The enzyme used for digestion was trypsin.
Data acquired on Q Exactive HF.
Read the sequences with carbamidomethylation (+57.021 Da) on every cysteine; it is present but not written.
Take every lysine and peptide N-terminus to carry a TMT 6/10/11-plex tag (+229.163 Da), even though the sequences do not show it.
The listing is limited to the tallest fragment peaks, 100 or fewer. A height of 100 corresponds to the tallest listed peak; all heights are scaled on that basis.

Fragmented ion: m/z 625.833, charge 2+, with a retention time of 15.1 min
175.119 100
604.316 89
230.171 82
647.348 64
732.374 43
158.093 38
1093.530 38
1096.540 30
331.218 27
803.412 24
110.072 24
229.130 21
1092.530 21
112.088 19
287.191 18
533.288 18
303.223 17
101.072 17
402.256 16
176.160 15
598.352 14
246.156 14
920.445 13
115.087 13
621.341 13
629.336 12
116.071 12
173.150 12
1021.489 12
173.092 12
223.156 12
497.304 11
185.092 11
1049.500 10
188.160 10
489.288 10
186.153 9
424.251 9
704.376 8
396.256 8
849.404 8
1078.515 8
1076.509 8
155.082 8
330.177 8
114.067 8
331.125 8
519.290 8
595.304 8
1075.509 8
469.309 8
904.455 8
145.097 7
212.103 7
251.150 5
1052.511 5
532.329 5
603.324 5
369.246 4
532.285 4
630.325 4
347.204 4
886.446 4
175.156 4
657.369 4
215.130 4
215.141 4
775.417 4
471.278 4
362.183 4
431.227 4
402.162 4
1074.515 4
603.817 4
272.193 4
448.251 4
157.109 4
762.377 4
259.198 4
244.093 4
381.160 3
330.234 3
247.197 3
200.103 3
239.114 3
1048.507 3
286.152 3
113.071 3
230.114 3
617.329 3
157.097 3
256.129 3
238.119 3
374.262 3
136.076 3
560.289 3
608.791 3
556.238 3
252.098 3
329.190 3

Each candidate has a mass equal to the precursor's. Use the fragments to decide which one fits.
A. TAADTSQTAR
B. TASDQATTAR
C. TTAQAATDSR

Answer: B

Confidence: very strong
Matched peaks:
mz,ion
101.072,imm(Q)
112.088,imm(R-17)
145.097,internal AT-28
155.082,internal AT-18
157.109,y1-18
158.093,y1-17
173.092,internal AT
175.119,y1
200.103,internal QA
229.130,y2-17
230.171,tag ion
244.093,internal DQ
246.156,y2
303.223,a1
329.190,y3-18
330.177,y3-17
331.125,internal SDQ
331.218,b1
347.204,y3
374.262,a2
402.162,internal ASDQ
402.256,b2
431.227,y4-17
448.251,y4
471.278,b3-18
489.288,b3
519.290,y5
604.316,b4
629.336,y6-18
630.325,y6-17
647.348,y6
704.376,a5
732.374,b5
762.377,y7
775.417,a6
803.412,b6
849.404,y8
886.446,b7-18
904.455,b7
920.445,y9